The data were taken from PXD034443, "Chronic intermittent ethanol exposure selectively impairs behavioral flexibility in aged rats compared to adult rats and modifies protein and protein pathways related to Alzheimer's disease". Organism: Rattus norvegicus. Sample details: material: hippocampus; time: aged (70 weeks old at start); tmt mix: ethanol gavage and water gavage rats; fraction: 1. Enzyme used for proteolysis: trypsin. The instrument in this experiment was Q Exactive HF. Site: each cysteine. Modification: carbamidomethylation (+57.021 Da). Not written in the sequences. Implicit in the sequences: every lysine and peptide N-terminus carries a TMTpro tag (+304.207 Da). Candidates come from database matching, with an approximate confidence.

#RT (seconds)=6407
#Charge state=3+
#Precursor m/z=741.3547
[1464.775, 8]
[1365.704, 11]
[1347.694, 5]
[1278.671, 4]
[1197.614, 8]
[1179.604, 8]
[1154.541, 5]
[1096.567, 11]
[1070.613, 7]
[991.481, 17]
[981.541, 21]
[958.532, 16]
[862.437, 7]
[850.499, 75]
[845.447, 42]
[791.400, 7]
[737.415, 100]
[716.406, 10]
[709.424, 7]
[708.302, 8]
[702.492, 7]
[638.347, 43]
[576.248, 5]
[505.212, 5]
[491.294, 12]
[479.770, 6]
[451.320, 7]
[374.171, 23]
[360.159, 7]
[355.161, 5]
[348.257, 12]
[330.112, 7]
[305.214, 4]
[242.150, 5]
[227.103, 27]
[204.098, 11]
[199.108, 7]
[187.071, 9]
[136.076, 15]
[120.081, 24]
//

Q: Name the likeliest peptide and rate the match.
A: ADFVLMDTVSMPEFMAN - 99%

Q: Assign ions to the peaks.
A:
| m/z | ion |
|---|---|
| 120.08 | Imm-F |
| 187.07 | y_2-NH3 |
| 199.11 | int. PE-CO |
| 204.10 | y_2 |
| 227.10 | int. PE |
| 305.21 | cleaved tag |
| 348.26 | a_1 |
| 360.16 | int. LMD |
| 374.17 | int. PEF |
| 505.21 | int. MPEF |
| 576.25 | int. PEFMA |
| 638.35 | b_3 |
| 708.30 | y_6 |
| 709.42 | a_4 |
| 737.42 | b_4 |
| 850.50 | b_5 |
| 981.54 | b_6 |
| 1096.57 | b_7 |
| 1179.60 | b_8-H2O |
| 1197.61 | b_8 |
| 1278.67 | b_9-H2O |
| 1365.70 | b_10-H2O |

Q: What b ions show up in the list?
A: b3, b4, b5, b6, b7 and b8.

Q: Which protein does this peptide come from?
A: Unconventional myosin-Id (Myo1d, Q63357), residues 12 to 28.

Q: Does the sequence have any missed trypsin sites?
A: Zero.

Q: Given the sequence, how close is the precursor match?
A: Compared with the calculated m/z (741.3549), the error amounts to -0.3 ppm.